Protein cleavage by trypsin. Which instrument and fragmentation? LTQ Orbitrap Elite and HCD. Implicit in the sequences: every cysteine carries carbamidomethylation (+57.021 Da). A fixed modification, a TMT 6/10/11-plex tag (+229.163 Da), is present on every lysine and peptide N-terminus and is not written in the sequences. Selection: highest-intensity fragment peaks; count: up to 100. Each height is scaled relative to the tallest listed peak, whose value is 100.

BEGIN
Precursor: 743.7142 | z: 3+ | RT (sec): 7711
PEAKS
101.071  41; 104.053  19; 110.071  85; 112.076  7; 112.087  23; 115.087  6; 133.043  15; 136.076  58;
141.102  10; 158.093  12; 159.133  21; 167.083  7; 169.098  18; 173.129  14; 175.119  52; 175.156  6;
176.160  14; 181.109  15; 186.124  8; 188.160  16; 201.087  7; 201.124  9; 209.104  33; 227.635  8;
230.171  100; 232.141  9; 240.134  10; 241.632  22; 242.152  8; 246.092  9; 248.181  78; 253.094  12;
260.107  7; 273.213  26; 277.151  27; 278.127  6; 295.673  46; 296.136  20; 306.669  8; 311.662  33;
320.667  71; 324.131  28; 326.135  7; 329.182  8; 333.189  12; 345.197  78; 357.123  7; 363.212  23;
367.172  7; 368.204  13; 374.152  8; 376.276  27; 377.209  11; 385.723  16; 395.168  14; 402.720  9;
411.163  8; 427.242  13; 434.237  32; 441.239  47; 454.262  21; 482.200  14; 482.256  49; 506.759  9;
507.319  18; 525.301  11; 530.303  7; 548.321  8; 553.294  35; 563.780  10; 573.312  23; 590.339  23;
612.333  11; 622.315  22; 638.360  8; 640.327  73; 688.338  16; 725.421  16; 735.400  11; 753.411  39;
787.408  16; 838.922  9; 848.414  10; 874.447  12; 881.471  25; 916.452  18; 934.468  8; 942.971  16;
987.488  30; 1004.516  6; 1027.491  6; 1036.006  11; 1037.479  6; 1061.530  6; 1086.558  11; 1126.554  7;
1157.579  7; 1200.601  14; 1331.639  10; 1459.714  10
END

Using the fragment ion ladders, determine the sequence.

Precursor m/z 743.7142, charge 3+, neutral mass 2228.121 Da.

In the y series, reading runs from the C-terminus and begins at water plus a proton (19.018):
y1 175.119: +156.101 = R
y2 232.141: +57.022 = G
y3 333.189: +101.048 = T
y4 434.237: +101.048 = T
y5 590.339: +156.102 = R
y ion 1004.516: +414.177 = a gap of unknown composition
What remains between the final y ion and the whole peptide (MH+)? 1224.61 = a gap of unknown composition

The b ions, taken from the N-terminus, build up from a proton (1.007):
b1 345.197: +344.190 = D with the terminal +229.16
b2 482.256: +137.059 = H
b3 553.294: +71.038 = A
b4 640.327: +87.033 = S
b5 753.411: +113.084 = L/I
b6 881.471: +128.060 = Q
b8 1126.554: +245.083 = maybe M + N; order not shown

From b 1126.554, y 1004.516 and the neutral mass: 99.07 = V

That gives DHASLQ(245.083 Da)V(414.177 Da)RTTGR; these steps do not settle the rest. Any L could be I.

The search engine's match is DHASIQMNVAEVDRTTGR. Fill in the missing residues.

- MN: calculated 245.083, observed 245.083
- AEVD: calculated 414.175, observed 414.177
The whole peptide comes to 2228.117 Da, against 2228.121 measured.

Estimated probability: 99%
Ion assignments: imm Q (101.071), imm M (104.053), imm H (110.071), imm R-NH3 (112.087), y1-NH3 (158.093), int. SI-CO (173.129), y1 (175.119), int. HA-CO (181.109), int. AE (201.087), int. SI (201.124), int. HA (209.104), whole tag (230.171), y2 (232.141), b2 2+ (241.632), int. IQ (242.152), int. MN (246.092), int. QM (260.107), b3 2+ (277.151), int. HAS-H2O (278.127), y5 2+ (295.673), int. HAS (296.136), b4-H2O 2+ (311.662), b4 2+ (320.667), int. SIQ (329.182), y3 (333.189), b1 (345.197), b5-H2O 2+ (368.204), int. QMN (374.152), b5 2+ (377.209), y7 2+ (402.720), y4 (434.237), b6 2+ (441.239), a2 (454.262), b2 (482.256), b7 2+ (506.759), a3 (525.301), b3 (553.294), b8 2+ (563.780), y5-NH3 (573.312), y5 (590.339), a4 (612.333), b4-H2O (622.315), b4 (640.327), y6-NH3 (688.338), a5 (725.421), b5-H2O (735.400), b5 (753.411), y7-NH3 (787.408), y15 2+ (838.922), y16 2+ (874.447), b6 (881.471), y8-NH3 (916.452), y17-NH3 2+ (934.468), y17 2+ (942.971), y9-NH3 (987.488), y9 (1004.516), y10-NH3 (1086.558), b8 (1126.554), y11-NH3 (1200.601), y12-NH3 (1331.639)